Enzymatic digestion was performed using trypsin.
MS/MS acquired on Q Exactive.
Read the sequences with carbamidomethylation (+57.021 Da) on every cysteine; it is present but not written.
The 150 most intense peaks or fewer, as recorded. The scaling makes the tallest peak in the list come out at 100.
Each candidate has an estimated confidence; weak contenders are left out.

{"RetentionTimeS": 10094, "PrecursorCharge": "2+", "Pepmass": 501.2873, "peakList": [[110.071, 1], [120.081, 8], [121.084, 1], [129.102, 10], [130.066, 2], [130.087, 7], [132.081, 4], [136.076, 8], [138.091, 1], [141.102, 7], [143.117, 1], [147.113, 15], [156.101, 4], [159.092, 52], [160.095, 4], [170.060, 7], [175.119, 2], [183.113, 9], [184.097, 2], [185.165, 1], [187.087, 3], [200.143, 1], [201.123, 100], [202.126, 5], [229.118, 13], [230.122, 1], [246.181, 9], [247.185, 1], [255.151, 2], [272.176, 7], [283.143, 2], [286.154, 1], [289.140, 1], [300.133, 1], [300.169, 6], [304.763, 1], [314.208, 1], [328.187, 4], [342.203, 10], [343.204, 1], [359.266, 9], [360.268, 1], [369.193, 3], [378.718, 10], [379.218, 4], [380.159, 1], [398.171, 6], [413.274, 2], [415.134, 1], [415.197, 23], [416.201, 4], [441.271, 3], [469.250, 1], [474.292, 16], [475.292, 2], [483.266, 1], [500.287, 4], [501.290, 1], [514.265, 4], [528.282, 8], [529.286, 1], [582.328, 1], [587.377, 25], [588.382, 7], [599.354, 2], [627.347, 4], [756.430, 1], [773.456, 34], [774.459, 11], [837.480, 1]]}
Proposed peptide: EVWLDLVK
Estimated confidence: 99%
Other possibilities: none found
PTMs: none; Monoisotopic mass: 1000.5593 Da; Precursor error: +0.7 ppm; Matched intensity: 81%; Bond coverage: 6 of 7; Residues whose order the peaks leave open: E1-V2
Ion assignments:
- 129.102: y1-H2O
- 130.087: y1-NH3
- 147.113: y1
- 159.092: imm(W)
- 160.095: imm(W) M+1
- 201.123: a2
- 202.126: a2 M+1
- 229.118: b2
- 230.122: b2 M+1
- 246.181: y2
- 247.185: y2 M+1
- 272.176: internal-WL-CO
- 286.154: internal-VW
- 300.169: internal-WL
- 328.187: internal-DLV
- 342.203: internal-LDL
- 343.204: internal-LDL M+1
- 359.266: y3
- 360.268: y3 M+1
- 378.718: y6-NH3^2
- 379.218: y6-NH3^2 M+1
- 415.197: b3
- 416.201: b3 M+1
- 441.271: internal-LDLV
- 474.292: y4
- 475.292: y4 M+1
- 500.287: a4
- 501.290: prec^2
- 514.265: internal-VWLD
- 528.282: b4
- 529.286: b4 M+1
- 587.377: y5
- 588.382: y5 M+1
- 756.430: y6-NH3
- 773.456: y6
- 774.459: y6 M+1